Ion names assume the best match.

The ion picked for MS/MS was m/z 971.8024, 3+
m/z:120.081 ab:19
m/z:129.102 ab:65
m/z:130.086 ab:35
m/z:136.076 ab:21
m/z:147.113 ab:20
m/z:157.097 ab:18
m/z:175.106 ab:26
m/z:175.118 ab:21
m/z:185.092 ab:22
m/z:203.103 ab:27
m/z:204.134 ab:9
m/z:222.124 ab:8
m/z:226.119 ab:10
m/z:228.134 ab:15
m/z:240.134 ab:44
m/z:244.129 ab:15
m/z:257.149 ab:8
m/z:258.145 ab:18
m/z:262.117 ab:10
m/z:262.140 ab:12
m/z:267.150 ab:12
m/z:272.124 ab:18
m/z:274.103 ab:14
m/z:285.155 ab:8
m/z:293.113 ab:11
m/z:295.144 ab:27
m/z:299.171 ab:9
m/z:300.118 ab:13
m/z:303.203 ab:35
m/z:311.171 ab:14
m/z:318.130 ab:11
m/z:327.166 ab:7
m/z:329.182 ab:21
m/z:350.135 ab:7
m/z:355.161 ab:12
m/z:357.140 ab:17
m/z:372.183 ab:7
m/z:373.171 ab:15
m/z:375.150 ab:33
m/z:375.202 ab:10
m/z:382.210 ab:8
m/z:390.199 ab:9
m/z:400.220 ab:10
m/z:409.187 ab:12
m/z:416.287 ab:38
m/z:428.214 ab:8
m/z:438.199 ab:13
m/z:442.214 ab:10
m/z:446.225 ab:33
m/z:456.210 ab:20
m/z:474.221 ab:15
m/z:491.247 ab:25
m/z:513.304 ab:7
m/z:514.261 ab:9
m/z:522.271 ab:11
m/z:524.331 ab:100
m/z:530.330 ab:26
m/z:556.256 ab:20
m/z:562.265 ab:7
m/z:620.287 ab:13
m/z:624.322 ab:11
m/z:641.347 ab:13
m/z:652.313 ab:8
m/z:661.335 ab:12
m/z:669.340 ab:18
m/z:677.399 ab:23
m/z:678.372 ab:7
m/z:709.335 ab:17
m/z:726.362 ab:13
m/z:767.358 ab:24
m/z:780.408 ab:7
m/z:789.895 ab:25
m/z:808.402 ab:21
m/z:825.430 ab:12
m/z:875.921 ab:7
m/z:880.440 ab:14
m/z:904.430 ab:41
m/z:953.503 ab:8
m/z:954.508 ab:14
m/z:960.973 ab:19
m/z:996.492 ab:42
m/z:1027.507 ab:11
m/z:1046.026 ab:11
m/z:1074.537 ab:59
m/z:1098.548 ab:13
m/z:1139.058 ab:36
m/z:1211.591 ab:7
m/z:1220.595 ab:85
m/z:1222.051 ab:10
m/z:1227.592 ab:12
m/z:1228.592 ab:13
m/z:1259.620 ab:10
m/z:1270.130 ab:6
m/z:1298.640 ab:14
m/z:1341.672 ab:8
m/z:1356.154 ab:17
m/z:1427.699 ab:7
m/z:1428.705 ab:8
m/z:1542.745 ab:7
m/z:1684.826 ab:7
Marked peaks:
- 175.118: y1
- 524.331: y4
- 1259.620: y11
- 789.895: y13++
- 875.921: y15++
- 904.430: y16++
- 960.973: y17++
- 996.492: y18++
- 1046.026: y19++
- 1074.537: y20++
- 1139.058: y21++
- 1270.130: y23++
- 1298.640: y24++
- 1356.154: y25++
- 203.103: b2
- 318.130: b3
- 375.150: b4
- 474.221: b5
- 1211.591: y22-H2O++
- 185.092: b2-H2O
- 300.118: b3-H2O
- 357.140: b4-H2O
- 456.210: b5-H2O
- 175.106: a2
- 446.225: a5
- 129.102: internal GV-CO
- 157.097: internal GV
- 228.134: internal GVA
- 272.124: internal DGV
- 274.103: internal TDG
- 293.113: internal YE
- 299.171: internal AIGG
- 350.135: internal YEG
- 373.171: internal TDGV
- 120.081: Imm-F
- 136.076: Imm-Y
Suggested sequence: TTDGVYEGVAIGGDRYPGSTFMDHVLR
Estimated confidence: 0.99
Mods: none; Precursor error: +3.1 ppm; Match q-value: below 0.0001; Observed mass: 2912.385 Da; Stretches of unproven order: G13-D14, R15-Y16, P17-D23, H24-L26
Probable co-eluting peptide: EKAANSLEAFIFETQDK, charge 2, m/z 970.98; its peaks: y1 147.113, b2 258.145, y2 262.140, b3 329.182, y3 390.199, b4 400.220, y4 491.247, b5 514.261, y5 620.287, y6 767.358, y7 880.440, y8 1027.507, y9 1098.548, y10 1227.592, y12 1427.699

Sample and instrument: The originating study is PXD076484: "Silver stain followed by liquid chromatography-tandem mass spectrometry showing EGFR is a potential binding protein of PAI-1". This one is from Homo sapiens. Experimental condition: strain: Panc-1; material: pancreatic ductal adenocarcinoma cells; treatment: pull-down with bait Flag-PAI-1; extract: anti-Flag immunoprecipitate. Protease used: trypsin. Acquisition details: instrument Q Exactive Plus, fragmentation HCD.